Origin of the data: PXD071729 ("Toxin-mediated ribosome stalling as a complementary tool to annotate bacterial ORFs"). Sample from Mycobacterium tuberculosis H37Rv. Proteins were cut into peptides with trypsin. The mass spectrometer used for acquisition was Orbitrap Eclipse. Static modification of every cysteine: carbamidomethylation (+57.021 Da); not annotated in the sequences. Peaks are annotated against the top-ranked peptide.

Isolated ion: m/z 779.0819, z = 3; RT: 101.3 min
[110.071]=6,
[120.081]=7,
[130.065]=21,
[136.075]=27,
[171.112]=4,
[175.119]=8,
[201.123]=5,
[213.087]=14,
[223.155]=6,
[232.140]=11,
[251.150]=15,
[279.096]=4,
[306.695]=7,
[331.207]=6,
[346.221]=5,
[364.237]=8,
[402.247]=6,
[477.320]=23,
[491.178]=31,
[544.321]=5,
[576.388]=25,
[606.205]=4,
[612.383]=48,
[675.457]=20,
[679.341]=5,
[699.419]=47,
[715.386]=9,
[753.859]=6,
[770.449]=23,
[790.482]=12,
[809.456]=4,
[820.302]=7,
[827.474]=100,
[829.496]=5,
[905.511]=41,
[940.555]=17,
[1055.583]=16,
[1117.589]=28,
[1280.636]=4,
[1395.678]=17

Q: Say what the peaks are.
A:
ion	m/z
y1	175.119
y2	232.140
y3	331.207
y4	402.247
y6	612.383
y6++	306.695
y7	699.419
y8	770.449
y9	827.474
y10	940.555
y11	1055.583
b2	251.150
b3	364.237
b4	477.320
b5	576.388
b6	675.457
b7	790.482
b8	905.511
b10	1117.589
b11	1280.636
b12	1395.678
y9-H2O	809.456
b3-H2O	346.221
a2	223.155
internal LG	171.112
internal DP	213.087
internal DY	279.096
internal DPDY	491.178
imm H	110.071
imm Y	136.075

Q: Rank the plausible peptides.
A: HLLIVVDDPDYDLGASPLAVGR
Assignment confidence: confident, 99%

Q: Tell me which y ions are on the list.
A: y1, y2, y3, y4, y6, y7, y8, y9, y10 and y11.